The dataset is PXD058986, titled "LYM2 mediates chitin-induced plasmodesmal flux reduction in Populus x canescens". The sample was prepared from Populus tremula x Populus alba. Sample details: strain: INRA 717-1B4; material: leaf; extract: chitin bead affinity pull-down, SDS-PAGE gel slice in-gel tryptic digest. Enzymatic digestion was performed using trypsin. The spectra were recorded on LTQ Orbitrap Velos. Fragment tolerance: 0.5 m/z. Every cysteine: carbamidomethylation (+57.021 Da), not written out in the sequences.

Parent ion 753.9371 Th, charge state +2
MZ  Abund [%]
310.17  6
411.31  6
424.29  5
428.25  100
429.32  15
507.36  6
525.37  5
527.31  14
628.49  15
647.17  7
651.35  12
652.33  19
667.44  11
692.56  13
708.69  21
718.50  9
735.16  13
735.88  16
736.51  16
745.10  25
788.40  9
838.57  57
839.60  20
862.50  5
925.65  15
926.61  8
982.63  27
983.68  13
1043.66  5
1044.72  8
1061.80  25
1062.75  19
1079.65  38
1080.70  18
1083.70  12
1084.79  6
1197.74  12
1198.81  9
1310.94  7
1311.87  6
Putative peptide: PVLNTGSPITVPVGR
Conf.: almost certain, 99%
Modifications: none
Chemical formula: C67H115N19O20
Theoretical neutral mass: 1505.8566 Da
Precursor error: +2.0 ppm
Observed mass: 1505.860 Da
Termini: one end was not made by the enzyme
Explained peaks: 428.25 [y4]; 527.31 [y5]; 628.49 [y6]; 838.57 [y8]; 925.65 [y9]; 982.63 [y10]; 1083.70 [y11]; 1197.74 [y12]; 1310.94 [y13]; 310.17 [b3]; 424.29 [b4]; 525.37 [b5]; 1079.65 [b11]; 411.31 [y4-NH3]; 647.17 [y13-H2O^2]; 507.36 [b5-H2O]; 651.35 [b7-H2O]; 652.33 [b7-NH3]; 862.50 [b9-NH3]; 745.10 [precursor-H2O^2]; 429.32 [y4 iso1]; 839.60 [y8 iso1]; 926.61 [y9 iso1]; 983.68 [y10 iso1]; 1080.70 [b11 iso1]; 1084.79 [y11 iso1]; 1198.81 [y12 iso1]; 1311.87 [y13 iso1]